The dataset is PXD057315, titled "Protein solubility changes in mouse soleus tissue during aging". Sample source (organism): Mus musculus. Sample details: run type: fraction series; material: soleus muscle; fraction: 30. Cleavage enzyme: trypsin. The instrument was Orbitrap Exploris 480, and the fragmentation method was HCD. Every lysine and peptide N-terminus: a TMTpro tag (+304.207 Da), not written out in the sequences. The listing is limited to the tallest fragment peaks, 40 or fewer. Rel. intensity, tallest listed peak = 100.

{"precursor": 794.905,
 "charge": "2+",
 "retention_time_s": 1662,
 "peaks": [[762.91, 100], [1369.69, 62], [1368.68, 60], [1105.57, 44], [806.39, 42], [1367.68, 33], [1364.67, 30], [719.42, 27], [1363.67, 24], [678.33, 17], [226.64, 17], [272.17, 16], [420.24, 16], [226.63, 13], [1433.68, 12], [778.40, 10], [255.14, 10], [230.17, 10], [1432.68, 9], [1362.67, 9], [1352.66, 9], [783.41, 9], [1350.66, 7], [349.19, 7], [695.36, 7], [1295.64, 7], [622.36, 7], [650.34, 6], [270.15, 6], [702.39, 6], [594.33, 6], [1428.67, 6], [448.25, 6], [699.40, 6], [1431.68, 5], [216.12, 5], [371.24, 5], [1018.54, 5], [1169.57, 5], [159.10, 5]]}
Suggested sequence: DSGNQPPAM(+15.99)VPR (90%)
PTMs: oxidation on M9
Molecular formula: C60[13C]7H110N18[15N]2O22S
Theoretical neutral mass: 1587.8000 Da
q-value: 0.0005
Protein match: Glutathione S-transferase kappa 1 (Gstk1, Q9DCM2)
Residues: 50-61
Measured neutral mass: 1587.795 Da
What each peak is: y2-NH3 255.14, y2 272.17, y3 371.24, b1 420.24, y6-CH4SO 622.36, a4 650.34, b4 678.33, y7-CH4SO 719.42, precursor-CH4SO 2+ 762.91, a5 778.40, y7 783.41, b5 806.39, y10-CH4SO 1018.54, y11-CH4SO 1105.57, y11 1169.57